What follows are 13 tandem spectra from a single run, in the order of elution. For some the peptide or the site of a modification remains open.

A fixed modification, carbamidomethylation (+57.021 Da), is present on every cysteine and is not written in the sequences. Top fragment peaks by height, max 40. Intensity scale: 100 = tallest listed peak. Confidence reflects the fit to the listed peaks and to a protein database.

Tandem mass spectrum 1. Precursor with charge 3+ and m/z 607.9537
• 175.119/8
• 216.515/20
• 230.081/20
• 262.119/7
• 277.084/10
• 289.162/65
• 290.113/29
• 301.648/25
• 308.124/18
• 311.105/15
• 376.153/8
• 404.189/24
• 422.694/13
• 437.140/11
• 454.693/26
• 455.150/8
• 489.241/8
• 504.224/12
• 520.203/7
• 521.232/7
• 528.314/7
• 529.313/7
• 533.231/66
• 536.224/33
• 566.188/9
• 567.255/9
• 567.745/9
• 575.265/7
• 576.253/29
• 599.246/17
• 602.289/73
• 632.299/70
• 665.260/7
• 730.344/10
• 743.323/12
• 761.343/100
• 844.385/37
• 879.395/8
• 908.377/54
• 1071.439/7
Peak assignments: 175.119 (y1+); 489.241 (y5+); 602.289 (y6+); 301.648 (y6++); 730.344 (y8+); 844.385 (y9+); 422.694 (y9++); 879.395 (b10+); 521.232 (b6-NH3+)
Top hit: GPP[Oxidation]GNVGNP[Oxidation]GVNGAP[Oxidation]GEAGR (outside chance, 35%)

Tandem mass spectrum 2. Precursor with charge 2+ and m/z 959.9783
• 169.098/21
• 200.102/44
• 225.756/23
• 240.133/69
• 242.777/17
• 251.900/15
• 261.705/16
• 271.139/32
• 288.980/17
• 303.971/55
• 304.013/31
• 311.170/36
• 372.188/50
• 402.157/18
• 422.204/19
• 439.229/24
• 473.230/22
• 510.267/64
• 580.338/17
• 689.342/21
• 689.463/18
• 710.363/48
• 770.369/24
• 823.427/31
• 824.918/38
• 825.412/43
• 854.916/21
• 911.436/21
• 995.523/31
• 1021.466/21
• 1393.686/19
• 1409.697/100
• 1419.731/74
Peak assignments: 372.188 (y4+); 473.230 (y5+); 770.369 (y8+); 1409.697 (y14+); 824.918 (y17++); 200.102 (b2+); 271.139 (b3+); 439.229 (b5+); 510.267 (b6+); 422.204 (b5-NH3+); 240.133 (APA internal); 311.170 (APAA internal)
Top hit: AQAPAAPADEVKPAETPAAN (probable, 90%)

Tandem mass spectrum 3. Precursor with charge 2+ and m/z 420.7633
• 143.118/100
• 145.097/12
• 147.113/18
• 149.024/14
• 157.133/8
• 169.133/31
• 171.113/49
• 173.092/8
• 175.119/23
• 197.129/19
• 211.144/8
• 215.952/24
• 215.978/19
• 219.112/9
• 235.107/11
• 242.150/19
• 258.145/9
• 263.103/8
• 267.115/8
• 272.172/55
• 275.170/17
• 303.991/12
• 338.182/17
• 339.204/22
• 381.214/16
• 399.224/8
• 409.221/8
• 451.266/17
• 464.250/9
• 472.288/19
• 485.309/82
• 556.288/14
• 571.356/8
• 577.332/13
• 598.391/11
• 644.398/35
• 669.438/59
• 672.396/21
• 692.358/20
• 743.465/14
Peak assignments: 147.113 (y1+); 644.398 (y6+); 743.465 (y7+); 197.129 (b2+); 577.332 (b6-H2O+); 169.133 (a2+)
Top hit: PVVAEVVK (uncertain, 40%)

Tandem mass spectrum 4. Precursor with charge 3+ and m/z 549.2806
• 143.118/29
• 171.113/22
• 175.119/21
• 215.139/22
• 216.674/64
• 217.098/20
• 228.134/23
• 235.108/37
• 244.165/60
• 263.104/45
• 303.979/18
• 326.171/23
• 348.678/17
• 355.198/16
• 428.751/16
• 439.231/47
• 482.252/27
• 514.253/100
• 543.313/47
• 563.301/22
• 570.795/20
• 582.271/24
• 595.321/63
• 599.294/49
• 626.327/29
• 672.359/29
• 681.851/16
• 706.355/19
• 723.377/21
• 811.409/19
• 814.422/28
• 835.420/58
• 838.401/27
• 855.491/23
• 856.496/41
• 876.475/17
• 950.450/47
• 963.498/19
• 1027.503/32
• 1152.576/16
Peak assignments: 175.119 (y1+); 706.355 (b6+); 876.475 (b8+); 963.498 (b9+)
Top hit: TVMLFNLGSAYCLR via the M+1 peak (uncertain, 45%)

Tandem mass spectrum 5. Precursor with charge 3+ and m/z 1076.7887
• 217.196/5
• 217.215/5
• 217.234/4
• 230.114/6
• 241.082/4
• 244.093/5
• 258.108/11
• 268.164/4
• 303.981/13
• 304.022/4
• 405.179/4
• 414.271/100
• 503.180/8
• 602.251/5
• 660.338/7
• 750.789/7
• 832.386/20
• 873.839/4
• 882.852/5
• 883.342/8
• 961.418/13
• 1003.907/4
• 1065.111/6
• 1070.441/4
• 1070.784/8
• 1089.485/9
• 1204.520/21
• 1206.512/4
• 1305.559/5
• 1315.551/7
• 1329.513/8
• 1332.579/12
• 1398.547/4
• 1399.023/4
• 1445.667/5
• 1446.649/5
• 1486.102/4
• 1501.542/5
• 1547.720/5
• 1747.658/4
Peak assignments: 414.271 (y4+); 660.338 (y6+); 832.386 (y8+); 961.418 (y9+); 1089.485 (y10+); 1204.520 (y11+); 1332.579 (y12+); 1445.667 (y13+); 258.108 (b2+); 405.179 (b3+); 1315.551 (y12-NH3+); 241.082 (b2-NH3+); 503.180 (b4-NH3+); 602.251 (b5-NH3+); 1329.513 (b11-NH3+); 1501.542 (b13-NH3+); 750.789 (b13-H2O++); 882.852 (b15-H2O++); 883.342 (b15-NH3++); 1003.907 (b17-NH3++); 1398.547 (b24-H2O++); 1399.023 (b24-NH3++); 230.114 (a2+); 1070.441 (precursor-H2O+++); 1070.784 (precursor-NH3+++); 244.093 (QD internal); 268.164 (PGL internal)
Top hit: QEFDVM[Oxidation]EDHAQGDYTLQDQEGDMDPGLK via the M+1 peak (probable, 90%)

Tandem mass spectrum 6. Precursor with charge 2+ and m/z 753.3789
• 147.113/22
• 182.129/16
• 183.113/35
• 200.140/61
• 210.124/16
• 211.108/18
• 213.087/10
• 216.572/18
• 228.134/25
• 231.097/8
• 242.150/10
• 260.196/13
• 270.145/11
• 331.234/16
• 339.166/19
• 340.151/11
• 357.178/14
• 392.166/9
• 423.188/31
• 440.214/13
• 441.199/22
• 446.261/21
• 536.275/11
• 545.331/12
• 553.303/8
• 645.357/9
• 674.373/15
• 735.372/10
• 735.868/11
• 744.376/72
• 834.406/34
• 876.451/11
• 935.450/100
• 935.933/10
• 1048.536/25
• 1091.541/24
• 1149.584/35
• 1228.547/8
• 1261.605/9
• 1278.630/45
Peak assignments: 147.113 (y1+); 260.196 (y2+); 331.234 (y3+); 446.261 (y4+); 545.331 (y5+); 674.373 (y6+); 834.406 (y7+); 935.450 (y8+); 1048.536 (y9+); 1149.584 (y10+); 1278.630 (y11+); 228.134 (b2+); 357.178 (b3+); 1261.605 (y11-NH3+); 210.124 (b2-H2O+); 211.108 (b2-NH3+); 339.166 (b3-H2O+); 340.151 (b3-NH3+); 440.214 (b4-H2O+); 441.199 (b4-NH3+); 553.303 (b5-H2O+); 1228.547 (b11-H2O+); 200.140 (a2+); 744.376 (precursor-H2O++); 213.087 (Q[Deamidated]T-H2O internal); 231.097 (Q[Deamidated]T internal)
Top hit: QVQ[Deamidated]TLTCEVDALK (secure, 99%)

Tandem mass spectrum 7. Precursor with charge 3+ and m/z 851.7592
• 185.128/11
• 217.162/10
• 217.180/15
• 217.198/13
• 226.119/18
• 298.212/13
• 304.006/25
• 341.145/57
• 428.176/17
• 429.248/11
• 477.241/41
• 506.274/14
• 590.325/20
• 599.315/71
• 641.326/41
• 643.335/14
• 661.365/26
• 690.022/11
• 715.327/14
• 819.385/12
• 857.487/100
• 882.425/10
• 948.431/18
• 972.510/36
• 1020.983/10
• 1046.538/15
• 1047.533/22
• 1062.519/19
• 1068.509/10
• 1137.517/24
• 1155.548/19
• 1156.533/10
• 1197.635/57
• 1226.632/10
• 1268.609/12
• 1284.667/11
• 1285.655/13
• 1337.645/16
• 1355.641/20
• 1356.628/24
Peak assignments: 477.241 (y5+); 590.325 (y6+); 661.365 (y7+); 857.487 (y9+); 429.248 (y9++); 972.510 (y10+); 1197.635 (y12+); 599.315 (y12++); 1284.667 (y13+); 641.326 (b8+); 882.425 (b11+); 1068.509 (b13+); 1155.548 (b14+); 1268.609 (b15+); 1355.641 (b16+); 1137.517 (b14-H2O+); 1337.645 (b16-H2O+); 185.128 (AL internal); 226.119 (PQ internal); 341.145 (PQD internal); 428.176 (SPQD internal)
Top hit: LGAGGGLDPGSADSLSPQDPVALGSSAR via the M+1 peak (probable, 90%)

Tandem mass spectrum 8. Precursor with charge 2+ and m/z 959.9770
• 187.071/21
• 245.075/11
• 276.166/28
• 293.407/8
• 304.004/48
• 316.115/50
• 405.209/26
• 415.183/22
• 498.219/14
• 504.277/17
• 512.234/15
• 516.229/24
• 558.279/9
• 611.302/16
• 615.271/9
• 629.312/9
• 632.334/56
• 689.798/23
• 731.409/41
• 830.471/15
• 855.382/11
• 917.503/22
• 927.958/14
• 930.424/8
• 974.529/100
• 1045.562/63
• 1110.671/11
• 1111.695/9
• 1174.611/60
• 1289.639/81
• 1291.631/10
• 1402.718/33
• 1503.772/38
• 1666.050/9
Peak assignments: 276.166 (y2+); 405.209 (y3+); 504.277 (y4+); 632.334 (y6+); 731.409 (y7+); 830.471 (y8+); 917.503 (y9+); 974.529 (y10+); 1045.562 (y11+); 1174.611 (y12+); 1289.639 (y13+); 1402.718 (y14+); 1503.772 (y15+); 187.071 (b2+); 316.115 (b3+); 415.183 (b4+); 516.229 (b5+); 629.312 (b6+); 498.219 (b5-H2O+); 611.302 (b6-H2O+); 855.382 (b8-H2O+); 245.075 (DE internal)
Top hit: ADEVTLN[Deamidated]EAGSVVGAVETR via the M+1 peak (probable, 90%)

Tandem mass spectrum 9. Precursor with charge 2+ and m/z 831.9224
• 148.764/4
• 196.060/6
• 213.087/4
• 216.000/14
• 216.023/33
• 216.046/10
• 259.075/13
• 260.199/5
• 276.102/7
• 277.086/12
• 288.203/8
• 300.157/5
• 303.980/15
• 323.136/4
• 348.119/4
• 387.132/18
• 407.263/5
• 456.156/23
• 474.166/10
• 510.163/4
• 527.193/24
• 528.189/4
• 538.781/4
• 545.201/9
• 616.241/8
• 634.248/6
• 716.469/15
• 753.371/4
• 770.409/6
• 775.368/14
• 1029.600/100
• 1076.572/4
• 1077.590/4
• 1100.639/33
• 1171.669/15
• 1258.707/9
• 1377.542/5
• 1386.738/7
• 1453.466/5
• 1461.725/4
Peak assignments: 260.199 (y2+); 407.263 (y3+); 716.469 (y6+); 1029.600 (y9+); 1100.639 (y10+); 1171.669 (y11+); 1258.707 (y12+); 277.086 (b2+); 634.248 (b6+); 213.087 (b2-CH4SO+); 259.075 (b2-H2O+); 387.132 (b3-H2O+); 474.166 (b4-H2O+); 545.201 (b5-H2O+); 616.241 (b6-H2O+); 276.102 (M[Oxidation]Q internal)
Top hit: EM[Oxidation]QSAAPSEPVLFLK (secure, 99%)

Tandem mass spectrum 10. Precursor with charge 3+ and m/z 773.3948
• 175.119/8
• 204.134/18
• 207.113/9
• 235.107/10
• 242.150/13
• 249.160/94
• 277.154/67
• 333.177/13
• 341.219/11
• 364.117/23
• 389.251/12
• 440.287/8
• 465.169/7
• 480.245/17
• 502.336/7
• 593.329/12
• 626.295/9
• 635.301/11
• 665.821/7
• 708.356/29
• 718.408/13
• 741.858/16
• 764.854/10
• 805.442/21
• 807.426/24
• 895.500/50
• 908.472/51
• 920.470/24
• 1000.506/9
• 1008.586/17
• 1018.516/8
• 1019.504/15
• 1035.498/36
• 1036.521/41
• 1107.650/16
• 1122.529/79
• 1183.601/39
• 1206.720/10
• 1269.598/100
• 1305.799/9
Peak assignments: 1000.506 (y19++)
Top hit: GFLNSSELSELPAGPEREGSLK via the M+1 peak (uncertain, 45%); or LIGDAAKNQVAMNPTNTVFDAK (outside chance, 15%)
The fragments do not clearly separate these candidates.

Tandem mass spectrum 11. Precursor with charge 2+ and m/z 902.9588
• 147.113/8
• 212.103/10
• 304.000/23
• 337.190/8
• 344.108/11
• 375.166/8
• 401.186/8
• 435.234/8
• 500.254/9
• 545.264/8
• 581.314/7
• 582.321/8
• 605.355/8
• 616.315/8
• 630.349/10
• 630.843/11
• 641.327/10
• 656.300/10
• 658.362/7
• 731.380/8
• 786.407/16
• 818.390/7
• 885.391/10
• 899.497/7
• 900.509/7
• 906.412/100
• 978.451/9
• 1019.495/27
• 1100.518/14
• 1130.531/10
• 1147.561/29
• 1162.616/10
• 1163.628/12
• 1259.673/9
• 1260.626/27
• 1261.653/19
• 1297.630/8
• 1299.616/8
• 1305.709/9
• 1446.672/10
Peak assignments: 435.234 (y3+); 906.412 (y7+); 1019.495 (y8+); 1147.561 (y9+); 1260.626 (y10+); 545.264 (b5+); 658.362 (b6+); 786.407 (b7+); 899.497 (b8+); 1130.531 (y9-NH3+); 641.327 (b6-NH3+); 212.103 (PN internal); 375.166 (PNY internal)
Top hit: LGPNYLQIPVN[Deamidated]CPYR (probable, 85%)

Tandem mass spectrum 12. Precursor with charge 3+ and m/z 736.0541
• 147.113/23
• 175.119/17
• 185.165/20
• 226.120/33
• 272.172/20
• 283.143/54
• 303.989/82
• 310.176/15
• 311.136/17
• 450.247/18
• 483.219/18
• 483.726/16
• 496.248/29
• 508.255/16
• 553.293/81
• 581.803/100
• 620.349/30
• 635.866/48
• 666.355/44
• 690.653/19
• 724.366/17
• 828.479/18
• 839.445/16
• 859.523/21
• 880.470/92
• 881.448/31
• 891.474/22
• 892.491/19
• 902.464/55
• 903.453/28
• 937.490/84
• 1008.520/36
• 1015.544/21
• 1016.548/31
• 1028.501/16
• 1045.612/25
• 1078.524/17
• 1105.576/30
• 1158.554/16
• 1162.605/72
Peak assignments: 147.113 (y1+); 902.464 (y9+); 1015.544 (y10+); 892.491 (y17++); 483.219 (b9++); 1078.524 (b10+)
Top hit: GHLDNISNNLLIGAINVEN[Deamidated]GK (outside chance, 30%); or GHLDNISNNLLIGAIN[Deamidated]VENGK (outside chance, 10%)
The doubt is over which residue is modified.

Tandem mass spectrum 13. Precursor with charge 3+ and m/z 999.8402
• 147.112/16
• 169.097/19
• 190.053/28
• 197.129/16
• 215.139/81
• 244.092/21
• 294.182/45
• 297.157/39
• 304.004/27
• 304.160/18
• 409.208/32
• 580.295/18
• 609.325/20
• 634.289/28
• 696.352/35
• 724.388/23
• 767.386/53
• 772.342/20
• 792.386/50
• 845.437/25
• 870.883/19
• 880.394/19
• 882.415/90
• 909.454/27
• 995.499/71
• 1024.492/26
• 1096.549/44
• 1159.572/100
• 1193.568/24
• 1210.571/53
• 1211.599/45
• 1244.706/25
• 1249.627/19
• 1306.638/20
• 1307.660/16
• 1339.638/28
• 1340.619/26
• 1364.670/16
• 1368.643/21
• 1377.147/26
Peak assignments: 304.160 (y2+); 792.386 (y6+); 1159.572 (y10+); 580.295 (y10++); 1306.638 (y11+); 1244.706 (b11+); 845.437 (b15++); 1024.492 (y18-H2O++); 294.182 (b5-H2O++); 297.157 (AQP internal)
Top hit: LLIQHPLDSQVAMNEFPAAQPLYDER via the M+2 peak (uncertain, 60%)

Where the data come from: Sample: Bos taurus. The sample: material: hypothalamic arcuate nucleus. Enzymatic digestion was performed using trypsin. Run on Q Exactive HF, fragmented with HCD.